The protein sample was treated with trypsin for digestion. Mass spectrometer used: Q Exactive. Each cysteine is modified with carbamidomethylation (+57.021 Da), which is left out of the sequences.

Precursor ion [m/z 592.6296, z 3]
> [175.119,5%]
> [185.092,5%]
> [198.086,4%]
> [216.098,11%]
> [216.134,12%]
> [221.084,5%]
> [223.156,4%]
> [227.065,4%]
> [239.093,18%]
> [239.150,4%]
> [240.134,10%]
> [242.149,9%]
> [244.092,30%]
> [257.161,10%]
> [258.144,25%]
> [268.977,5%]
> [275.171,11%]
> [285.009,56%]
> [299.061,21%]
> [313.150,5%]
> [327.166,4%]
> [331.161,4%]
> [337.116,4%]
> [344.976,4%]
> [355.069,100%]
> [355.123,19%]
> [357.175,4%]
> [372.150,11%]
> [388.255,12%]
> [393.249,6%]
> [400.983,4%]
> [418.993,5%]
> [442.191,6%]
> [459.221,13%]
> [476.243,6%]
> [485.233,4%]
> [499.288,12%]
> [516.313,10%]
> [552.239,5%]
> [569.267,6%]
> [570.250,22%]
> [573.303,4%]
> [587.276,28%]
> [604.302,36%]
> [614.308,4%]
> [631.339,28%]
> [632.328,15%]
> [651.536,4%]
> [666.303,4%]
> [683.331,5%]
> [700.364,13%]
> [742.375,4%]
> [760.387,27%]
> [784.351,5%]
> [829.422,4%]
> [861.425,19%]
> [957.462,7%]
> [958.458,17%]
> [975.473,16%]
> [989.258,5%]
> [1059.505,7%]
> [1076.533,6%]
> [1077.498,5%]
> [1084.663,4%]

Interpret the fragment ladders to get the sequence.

The precursor has m/z 592.6296 and charge 3+, which gives a neutral mass of 1774.867 Da.

Series: y; read from: C-terminus; start: water plus a proton (19.018):
y2 275.171: +256.153 = a gap that could be K + Q
y3 388.255: +113.084 = L/I
y4 516.313: +128.058 = Q
y5 631.339: +115.026 = D
y6 760.387: +129.048 = E
y7 861.425: +101.038 = T
y8 975.473: +114.048 = N
y9 1076.533: +101.060 = T
MH+ - last y ion: 699.34 = a gap, left open

b series from the N-terminal end, starting value H+ (1.007):
b2 216.134: +215.127 = a gap that could be K + S
b3 331.161: +115.027 = D
b4 459.221: +128.060 = Q
b5 587.276: +128.055 = Q
b6 700.364: +113.088 = L/I

So far the sequence reads <215.127>DQQLTNTEDQL<256.153>, with masses in place of the unread parts. L is written for L/I.

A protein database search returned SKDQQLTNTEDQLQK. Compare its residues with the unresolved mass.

SK weighs 215.127, for the gap of 215.127.
QK weighs 256.154, for the gap of 256.153.
The whole peptide comes to 1774.870 Da, against 1774.867 measured.

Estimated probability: 0.99
Peak assignments: 275.17 [y2], 388.26 [y3], 516.31 [y4], 631.34 [y5], 760.39 [y6], 861.43 [y7], 975.47 [y8], 1076.53 [y9], 216.13 [b2], 331.16 [b3], 459.22 [b4], 587.28 [b5], 700.36 [b6], 257.16 [y2-H2O], 258.14 [y2-NH3], 499.29 [y4-NH3], 614.31 [y5-NH3], 742.38 [y6-H2O], 957.46 [y8-H2O], 958.46 [y8-NH3], 1059.51 [y9-NH3], 313.15 [b3-H2O], 442.19 [b4-NH3], 569.27 [b5-H2O], 570.25 [b5-NH3], 683.33 [b6-NH3], 198.09 [int. TN-H2O], 216.10 [int. TN], 242.15 [int. QL], 244.09 [int. DQ], 357.18 [int. DQL], 372.15 [int. DQQ], 485.23 [int. DQQL]